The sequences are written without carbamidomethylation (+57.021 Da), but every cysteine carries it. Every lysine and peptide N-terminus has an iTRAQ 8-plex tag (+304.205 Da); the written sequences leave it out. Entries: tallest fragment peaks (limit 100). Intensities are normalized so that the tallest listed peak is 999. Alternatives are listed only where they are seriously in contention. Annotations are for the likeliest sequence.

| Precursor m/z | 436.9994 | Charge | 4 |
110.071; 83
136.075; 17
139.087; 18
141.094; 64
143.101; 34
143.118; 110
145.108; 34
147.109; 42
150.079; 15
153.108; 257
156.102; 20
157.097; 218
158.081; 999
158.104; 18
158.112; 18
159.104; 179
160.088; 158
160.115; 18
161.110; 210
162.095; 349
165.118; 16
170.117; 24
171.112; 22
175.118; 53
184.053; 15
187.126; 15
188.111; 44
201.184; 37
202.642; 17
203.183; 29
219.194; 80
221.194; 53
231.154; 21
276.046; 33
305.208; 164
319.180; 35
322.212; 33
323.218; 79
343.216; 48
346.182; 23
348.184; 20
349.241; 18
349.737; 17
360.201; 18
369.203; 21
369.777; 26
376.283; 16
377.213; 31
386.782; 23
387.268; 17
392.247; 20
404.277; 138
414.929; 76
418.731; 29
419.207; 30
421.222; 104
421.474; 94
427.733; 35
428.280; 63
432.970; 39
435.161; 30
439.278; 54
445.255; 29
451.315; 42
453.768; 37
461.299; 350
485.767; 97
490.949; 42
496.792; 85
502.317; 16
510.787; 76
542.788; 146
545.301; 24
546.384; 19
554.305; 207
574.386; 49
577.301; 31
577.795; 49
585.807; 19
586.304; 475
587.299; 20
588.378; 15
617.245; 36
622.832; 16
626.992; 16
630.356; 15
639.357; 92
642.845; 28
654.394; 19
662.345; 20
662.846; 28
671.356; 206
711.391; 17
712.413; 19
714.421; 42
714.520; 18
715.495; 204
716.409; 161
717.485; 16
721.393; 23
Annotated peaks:
175.118  y1
376.283  a1
404.277  b1
453.768  y5-CH4SO^2
461.299  b2
485.767  y5^2
510.787  y6-CH4SO^2
542.788  y6^2
546.384  a3
554.305  y7-CH4SO^2
574.386  b3
577.301  y7-H2O^2
577.795  y7-NH3^2
586.304  y7^2
639.357  y9-CH4SO^2
642.845  y8^2
662.345  y9-H2O^2
662.846  y9-NH3^2
671.356  y9^2
712.413  b8-H2O^2
Top hit: VGISNSM(+15.99)KER
Confidence in the match: 0.99
Formula: C59[13C]14H129N21[15N]2O23S; Calculated monoisotopic mass: 1743.9763 Da; Protein match: Uncharacterized protein (PTTT1_LOCUS5132, A0A8J9RZ56); Neutral mass: 1743.968 Da; Residues the ladder does not order: S6-E9

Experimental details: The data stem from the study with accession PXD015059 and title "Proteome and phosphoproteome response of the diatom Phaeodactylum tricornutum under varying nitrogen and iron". Taxon: Phaeodactylum tricornutum. Recorded for this sample: material: cells. For digestion, trypsin was used. Spectra were acquired on LTQ Orbitrap Velos.